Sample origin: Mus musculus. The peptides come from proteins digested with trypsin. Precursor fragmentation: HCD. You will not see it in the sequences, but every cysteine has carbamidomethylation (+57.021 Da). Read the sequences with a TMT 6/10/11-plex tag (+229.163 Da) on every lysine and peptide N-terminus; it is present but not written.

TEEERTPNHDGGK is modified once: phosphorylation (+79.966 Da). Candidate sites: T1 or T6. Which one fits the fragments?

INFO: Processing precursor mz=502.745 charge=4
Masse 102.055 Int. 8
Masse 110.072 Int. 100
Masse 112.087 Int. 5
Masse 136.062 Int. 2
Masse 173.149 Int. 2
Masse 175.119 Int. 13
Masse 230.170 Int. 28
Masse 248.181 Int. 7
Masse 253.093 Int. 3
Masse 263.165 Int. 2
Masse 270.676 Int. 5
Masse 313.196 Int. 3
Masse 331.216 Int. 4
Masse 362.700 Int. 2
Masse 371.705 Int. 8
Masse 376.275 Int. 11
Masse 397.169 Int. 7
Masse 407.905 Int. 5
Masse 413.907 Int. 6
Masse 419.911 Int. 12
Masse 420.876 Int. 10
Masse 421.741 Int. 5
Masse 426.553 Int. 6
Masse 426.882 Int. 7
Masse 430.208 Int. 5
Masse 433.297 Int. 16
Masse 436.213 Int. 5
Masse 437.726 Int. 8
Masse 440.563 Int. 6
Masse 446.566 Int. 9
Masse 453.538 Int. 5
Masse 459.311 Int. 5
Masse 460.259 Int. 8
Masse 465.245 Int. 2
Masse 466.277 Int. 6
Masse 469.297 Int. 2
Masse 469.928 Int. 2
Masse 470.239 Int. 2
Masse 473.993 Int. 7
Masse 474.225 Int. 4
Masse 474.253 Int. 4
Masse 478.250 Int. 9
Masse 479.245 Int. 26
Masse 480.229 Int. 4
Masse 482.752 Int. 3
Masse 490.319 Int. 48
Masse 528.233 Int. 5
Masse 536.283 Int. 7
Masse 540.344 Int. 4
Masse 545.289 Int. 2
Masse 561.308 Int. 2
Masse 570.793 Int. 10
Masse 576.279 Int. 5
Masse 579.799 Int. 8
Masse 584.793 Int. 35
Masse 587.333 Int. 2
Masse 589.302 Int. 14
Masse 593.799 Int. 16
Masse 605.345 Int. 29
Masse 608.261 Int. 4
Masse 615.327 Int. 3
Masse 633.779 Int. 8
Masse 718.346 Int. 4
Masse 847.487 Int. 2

Looking at b5^2 at 437.726, b2 at 460.259 and b3 at 589.302, the match is with T6, not with T1. The site is T6: TEEERT[Phospho]PNHDGGK.

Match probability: 0.99
Assigned peaks: imm(E) = 102.055, imm(H) = 110.072, imm(R-NH3) = 112.087, cleaved tag = 230.170, internal HD = 253.093, b1 = 331.216, y5-H2O^2 = 362.700, y5^2 = 371.705, y1 = 376.275, y2 = 433.297, b5^2 = 437.726, b2 = 460.259, parent-H3PO4^4 = 478.250, b6-H3PO4^2 = 479.245, y3 = 490.319, b6^2 = 528.233, a3 = 561.308, b8-H3PO4^2 = 584.793, y4-H2O = 587.333, b3 = 589.302, y4 = 605.345, b8^2 = 633.779, b4 = 718.346